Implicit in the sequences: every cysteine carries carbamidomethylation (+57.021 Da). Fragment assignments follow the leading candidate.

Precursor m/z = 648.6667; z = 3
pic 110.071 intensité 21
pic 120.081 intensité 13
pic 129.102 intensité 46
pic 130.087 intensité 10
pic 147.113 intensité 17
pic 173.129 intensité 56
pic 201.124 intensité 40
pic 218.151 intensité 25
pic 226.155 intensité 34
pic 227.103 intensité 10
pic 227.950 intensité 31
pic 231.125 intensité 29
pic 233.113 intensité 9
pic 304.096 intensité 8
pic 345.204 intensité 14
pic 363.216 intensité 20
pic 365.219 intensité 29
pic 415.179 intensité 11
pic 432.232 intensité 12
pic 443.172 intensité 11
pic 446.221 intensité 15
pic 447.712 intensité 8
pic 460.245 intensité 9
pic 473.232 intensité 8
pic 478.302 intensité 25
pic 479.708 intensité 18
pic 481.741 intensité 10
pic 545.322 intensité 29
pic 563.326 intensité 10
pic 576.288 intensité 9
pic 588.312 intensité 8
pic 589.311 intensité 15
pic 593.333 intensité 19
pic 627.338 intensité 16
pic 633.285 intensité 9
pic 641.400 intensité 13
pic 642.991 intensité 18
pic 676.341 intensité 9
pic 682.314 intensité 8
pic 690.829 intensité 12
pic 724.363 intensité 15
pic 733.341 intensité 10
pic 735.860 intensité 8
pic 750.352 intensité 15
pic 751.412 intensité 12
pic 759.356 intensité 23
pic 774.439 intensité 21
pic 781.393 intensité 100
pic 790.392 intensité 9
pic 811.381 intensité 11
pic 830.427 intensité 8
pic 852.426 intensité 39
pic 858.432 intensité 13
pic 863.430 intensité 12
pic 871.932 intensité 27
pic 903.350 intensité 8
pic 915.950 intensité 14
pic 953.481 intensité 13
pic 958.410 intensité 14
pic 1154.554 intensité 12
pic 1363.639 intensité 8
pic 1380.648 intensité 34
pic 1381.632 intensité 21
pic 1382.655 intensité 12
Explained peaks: 110.071 immonium H | 120.081 immonium F | 129.102 y1-H2O | 130.087 y1-NH3 | 147.113 y1 | 173.129 a2 | 201.124 b2 | 218.151 y2 | 226.155 internal PK | 227.103 internal PE | 304.096 internal GMD | 363.216 internal PKH | 365.219 y3 | 478.302 y4 | 545.322 b5-H2O | 563.326 b5 | 589.311 internal PKHPE | 593.333 y5 | 676.341 internal PKHPES | 682.314 y13-NH3^2+ | 690.829 y13^2+ | 724.363 y6 | 733.341 b14^2+ | 750.352 y14-H2O^2+ | 759.356 y14^2+ | 781.393 y7 | 852.426 y8 | 871.932 y16^2+ | 953.481 y9 | 1154.554 y11 | 1380.648 y13
Candidate sequences:
- LSPKHPESNTAGMDIFAK as its M+1 isotope: highly likely, 90%
Modifications: none
Elemental formula: C85H135N23O27S
Theoretical neutral mass: 1941.9618 Da
Explained intensity: 63%
Bonds covered: 13 of 17
Residues whose order the peaks leave open: L1-S2, P3-K4, P6-E7, S8-N9

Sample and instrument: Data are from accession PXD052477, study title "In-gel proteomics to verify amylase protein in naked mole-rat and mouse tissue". Species listed for the study: Mus musculus and Heterocephalus glaber. Proteolysis was carried out with trypsin. Fragmentation was carried out by HCD, with Orbitrap Exploris 480 as the instrument.